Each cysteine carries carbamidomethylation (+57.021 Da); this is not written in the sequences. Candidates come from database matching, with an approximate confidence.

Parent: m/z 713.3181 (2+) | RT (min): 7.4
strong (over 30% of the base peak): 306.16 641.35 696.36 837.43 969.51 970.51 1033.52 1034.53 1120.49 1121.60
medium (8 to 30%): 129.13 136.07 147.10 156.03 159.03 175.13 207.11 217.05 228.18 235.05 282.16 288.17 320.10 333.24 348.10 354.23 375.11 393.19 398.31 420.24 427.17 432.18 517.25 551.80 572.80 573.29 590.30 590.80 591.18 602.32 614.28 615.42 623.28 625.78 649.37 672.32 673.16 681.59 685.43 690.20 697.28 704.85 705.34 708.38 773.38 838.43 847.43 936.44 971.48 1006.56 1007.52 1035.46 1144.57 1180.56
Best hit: TGM(+15.99)SPVEEM(+15.99)VGEK (99%)
Formula: C57H96N14O24S2; Calculated monoisotopic mass: 1424.6163 Da; Error: +3.7 ppm; Cleavages seen: 10 of 12; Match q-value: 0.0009; Observed mass: 1424.622 Da; Stretches of unproven order: T1-G2, G11-E12
Peak identities:
147.10: y1
333.24: y3
432.18: y4
708.38: y6
837.43: y7
936.44: y8
1033.52: y9
517.25: y9++
1120.49: y10
159.03: b2
306.16: b3
393.19: b4
847.43: b8
129.13: y1-H2O
288.17: b3-H2O
375.11: b4-H2O
838.43: y7 13C
1121.60: y10 13C

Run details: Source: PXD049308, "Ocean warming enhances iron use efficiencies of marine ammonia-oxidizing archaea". Species of origin: Nitrosopumilus maritimus SCM1. The sample: strain: SCM1; material: whole cells; medium: trace metal clean medium with 1 mM ammonia. Digestion: trypsin. Data were collected on Orbitrap Fusion. The fragment scans are low resolution (about ±0.5 m/z).